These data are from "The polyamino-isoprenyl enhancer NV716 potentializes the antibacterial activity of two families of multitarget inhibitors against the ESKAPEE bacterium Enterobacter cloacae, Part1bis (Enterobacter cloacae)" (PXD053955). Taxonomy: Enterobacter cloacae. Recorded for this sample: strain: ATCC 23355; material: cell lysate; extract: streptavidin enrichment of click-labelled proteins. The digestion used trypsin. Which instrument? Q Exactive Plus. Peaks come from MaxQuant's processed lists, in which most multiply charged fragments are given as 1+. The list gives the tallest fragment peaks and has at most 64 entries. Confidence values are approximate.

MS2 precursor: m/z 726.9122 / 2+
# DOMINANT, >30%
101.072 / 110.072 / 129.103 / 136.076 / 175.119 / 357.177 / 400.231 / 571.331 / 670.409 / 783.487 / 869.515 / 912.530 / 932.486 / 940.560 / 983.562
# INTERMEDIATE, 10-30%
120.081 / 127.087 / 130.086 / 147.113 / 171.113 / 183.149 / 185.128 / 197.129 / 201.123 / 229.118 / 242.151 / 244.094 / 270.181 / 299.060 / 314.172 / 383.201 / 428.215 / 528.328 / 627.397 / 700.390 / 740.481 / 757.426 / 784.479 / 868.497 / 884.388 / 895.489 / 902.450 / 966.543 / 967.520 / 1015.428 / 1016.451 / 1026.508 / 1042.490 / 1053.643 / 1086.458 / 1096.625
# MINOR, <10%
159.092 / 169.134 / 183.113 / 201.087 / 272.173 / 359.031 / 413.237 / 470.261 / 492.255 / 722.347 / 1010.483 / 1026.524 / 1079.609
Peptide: LDQLAEIVK[Carbamyl]PQR (confidence 90%)
Elemental formula: C63H109N19O20
Explained intensity: 49%
Backbone bonds with an ion: 9 of 11
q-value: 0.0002
Species: Enterobacter cloacae
Stretches of unproven order: L1-D2, P10-Q11
Matched peaks: 101.072 (immonium Q); 175.119 (y1); 185.128 (internal LA); 201.087 (internal AE); 201.123 (a2); 229.118 (b2); 242.151 (internal QL); 244.094 (internal DQ); 314.172 (internal LAE); 357.177 (b3); 383.201 (y3-NH3); 400.231 (y3); 413.237 (internal AEIV); 428.215 (internal DQLA); 470.261 (b4); 571.331 (y4); 670.409 (y5); 783.487 (y6); 895.489 (y7-NH3); 912.530 (y7); 966.543 (y8-NH3); 983.562 (y8); 1079.609 (y9-NH3)